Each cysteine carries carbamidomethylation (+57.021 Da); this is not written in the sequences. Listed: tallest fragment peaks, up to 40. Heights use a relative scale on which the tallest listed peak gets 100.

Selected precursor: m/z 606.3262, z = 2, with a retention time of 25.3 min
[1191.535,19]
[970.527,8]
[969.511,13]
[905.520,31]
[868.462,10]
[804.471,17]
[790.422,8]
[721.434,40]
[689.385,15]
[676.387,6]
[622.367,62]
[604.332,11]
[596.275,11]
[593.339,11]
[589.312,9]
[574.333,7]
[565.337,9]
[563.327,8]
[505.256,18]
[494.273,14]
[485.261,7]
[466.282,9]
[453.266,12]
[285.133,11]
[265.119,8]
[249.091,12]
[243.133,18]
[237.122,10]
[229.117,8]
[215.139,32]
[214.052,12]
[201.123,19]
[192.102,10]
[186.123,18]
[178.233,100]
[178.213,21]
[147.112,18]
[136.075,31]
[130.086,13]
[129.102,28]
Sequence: LETM[Oxidation]VGVYRK
How sure: almost certain, 99%
PTMs: oxidation on M4
Theoretical neutral mass: 1210.6380 Da
Precursor mass error: -0.1 ppm
Share of listed intensity explained: 48%
Backbone bonds with an ion: 7 of 9
Precursor neutral mass: 1210.638 Da
Residues the ladder does not order: L1-E2, Y8-R9
Annotated peaks:
[1191.535,19] ?
[970.527,8] ?
[969.511,13] y8
[905.520,31] y8-CH4SO
[868.462,10] y7
[804.471,17] y7-CH4SO
[790.422,8] ?
[721.434,40] y6
[689.385,15] ?
[676.387,6] ?
[622.367,62] y5
[604.332,11] ?
[596.275,11] ?
[593.339,11] ?
[589.312,9] ?
[574.333,7] ?
[565.337,9] y4
[563.327,8] ?
[505.256,18] ?
[494.273,14] ?
[485.261,7] y8++
[466.282,9] y3
[453.266,12] y8-CH4SO++
[285.133,11] ?
[265.119,8] ?
[249.091,12] ?
[243.133,18] b2
[237.122,10] ?
[229.117,8] ?
[215.139,32] a2
[214.052,12] ?
[201.123,19] ?
[192.102,10] ?
[186.123,18] ?
[178.233,100] ?
[178.213,21] ?
[147.112,18] y1
[136.075,31] imm(Y)
[130.086,13] y1-NH3
[129.102,28] y1-H2O

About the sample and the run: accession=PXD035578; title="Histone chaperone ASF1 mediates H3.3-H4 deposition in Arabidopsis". Sample: Arabidopsis thaliana. The study asks whether the Arabidopsis histone chaperone ASF1 works with the HIRA (H3.3) or CAF-1 (H3.1) deposition pathway. Immunoprecipitation-mass spectrometry of tagged ASF1A and ASF1B from inflorescences identified interacting proteins, alongside genetic, chromatin and transcriptomic analyses of asf1 mutants. The sample: strain: Col-0; method: IP-MS, 140 min gradient, Orbitrap. Proteins were cut into peptides with trypsin. Frag. method: HCD.